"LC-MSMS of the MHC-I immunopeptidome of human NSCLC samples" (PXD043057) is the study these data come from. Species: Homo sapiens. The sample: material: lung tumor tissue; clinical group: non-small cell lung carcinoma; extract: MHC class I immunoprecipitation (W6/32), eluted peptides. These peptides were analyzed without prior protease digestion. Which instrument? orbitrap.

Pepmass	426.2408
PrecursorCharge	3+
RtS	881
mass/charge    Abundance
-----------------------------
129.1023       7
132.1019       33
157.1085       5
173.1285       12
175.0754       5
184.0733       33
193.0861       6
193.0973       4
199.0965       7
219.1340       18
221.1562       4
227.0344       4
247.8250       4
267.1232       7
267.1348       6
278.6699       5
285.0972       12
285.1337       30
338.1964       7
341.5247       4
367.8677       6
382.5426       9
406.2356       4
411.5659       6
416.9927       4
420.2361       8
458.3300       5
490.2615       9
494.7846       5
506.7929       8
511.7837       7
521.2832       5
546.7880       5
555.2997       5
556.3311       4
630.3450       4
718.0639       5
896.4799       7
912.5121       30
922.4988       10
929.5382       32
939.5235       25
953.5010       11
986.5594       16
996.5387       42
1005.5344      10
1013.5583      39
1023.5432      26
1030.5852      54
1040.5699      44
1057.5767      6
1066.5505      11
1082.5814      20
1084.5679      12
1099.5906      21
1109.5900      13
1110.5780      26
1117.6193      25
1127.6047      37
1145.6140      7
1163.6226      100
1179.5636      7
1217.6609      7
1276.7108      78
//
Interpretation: RRKDRGSTTSL [0.99]
Calculated mass: 1275.7007 Da
Error: -0.1 ppm
Share of listed intensity explained: 29%
Backbone bonds with an ion: 5 of 10
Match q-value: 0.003
Protein's organism: Homo sapiens
Precursor neutral mass: 1275.701 Da
Ions assigned: 132.1019 [y1]; 219.1340 [y2]; 157.1085 [b2++]; 221.1562 [b3++]; 556.3311 [b4]; 278.6699 [b4++]; 1145.6140 [b10]; 939.5235 [b8-H2O]; 1040.5699 [b9-H2O]; 521.2832 [b9-NH3++]; 1127.6047 [b10-H2O]; 1117.6193 [a10]; 420.2361 [precursor-H2O+++]; 1276.7108 [precursor]